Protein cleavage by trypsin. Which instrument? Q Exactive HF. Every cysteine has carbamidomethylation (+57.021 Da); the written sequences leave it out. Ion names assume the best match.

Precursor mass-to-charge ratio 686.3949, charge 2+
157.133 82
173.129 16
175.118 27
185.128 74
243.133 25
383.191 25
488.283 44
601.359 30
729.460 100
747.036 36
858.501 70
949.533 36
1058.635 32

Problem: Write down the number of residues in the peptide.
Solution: The peptide has 12 residues.

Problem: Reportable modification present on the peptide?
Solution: No.

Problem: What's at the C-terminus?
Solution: R, arginine.

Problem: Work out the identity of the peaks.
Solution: 175.118 -> y1 | 488.283 -> y4 | 601.359 -> y5 | 729.460 -> y6 | 858.501 -> y7 | 185.128 -> b2 | 383.191 -> b4-H2O | 157.133 -> a2 | 243.133 -> internal LE

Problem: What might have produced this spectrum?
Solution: ALESLEKLLAER
Probability: 99%

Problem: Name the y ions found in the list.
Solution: y1, y4, y5, y6 and y7.

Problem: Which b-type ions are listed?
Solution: b2.

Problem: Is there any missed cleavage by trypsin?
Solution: 1 found, after K7.

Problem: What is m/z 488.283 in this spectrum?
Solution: m/z 488.283 is labelled y4, which refers to the last 4 residues (LAER), charge 1+.